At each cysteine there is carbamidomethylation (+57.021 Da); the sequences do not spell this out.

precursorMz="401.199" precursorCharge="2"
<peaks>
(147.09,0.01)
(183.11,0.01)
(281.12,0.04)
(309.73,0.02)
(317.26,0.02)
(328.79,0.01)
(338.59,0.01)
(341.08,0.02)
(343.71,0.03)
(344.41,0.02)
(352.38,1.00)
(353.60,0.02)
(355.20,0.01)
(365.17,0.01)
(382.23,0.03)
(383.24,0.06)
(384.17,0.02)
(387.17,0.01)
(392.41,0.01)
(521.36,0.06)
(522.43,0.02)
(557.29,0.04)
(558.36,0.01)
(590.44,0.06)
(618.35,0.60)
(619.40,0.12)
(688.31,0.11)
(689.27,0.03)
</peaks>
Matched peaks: y1 = 147.09, y3 = 317.26, y5 = 521.36, y6 = 688.31, b2 = 281.12, y6-H3PO4 = 590.44, b2-H3PO4 = 183.11, b4-H3PO4 = 387.17, b6-H3PO4 = 557.29, prec-H3PO4 2+ = 352.38, y5 iso1 = 522.43, b6-H3PO4 iso1 = 558.36, y6 iso1 = 689.27
Proposed peptide: IS[+79.9663]GFGLK (0.99)
Modifications: phosphorylation on S2 | Monoisotopic mass: 800.3834 Da | Matched intensity: 59% | Bond coverage: 4 of 6 | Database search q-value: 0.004 | Neutral mass: 800.383 Da | Residues whose order the peaks leave open: G3-F4, G5-L6

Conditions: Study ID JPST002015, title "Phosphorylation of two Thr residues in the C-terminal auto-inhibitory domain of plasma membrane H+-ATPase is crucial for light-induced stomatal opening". The sample was taken from Arabidopsis thaliana. Guard cell protoplasts stopped with TCA; urea lysis, reduction/alkylation, Lys-C/trypsin digestion, phosphopeptide enrichment by HAMMOC (lactic acid-modified titania); nanoLC-MS/MS on C18, LTQ-Orbitrap, DDA top-10. The sample: material: guard cell protoplasts; extract: phosphopeptides (HAMMOC enrichment). Enzyme used for proteolysis: trypsin. Mass spectrometer: LTQ Orbitrap. The fragment scans are low resolution (about ±0.5 m/z).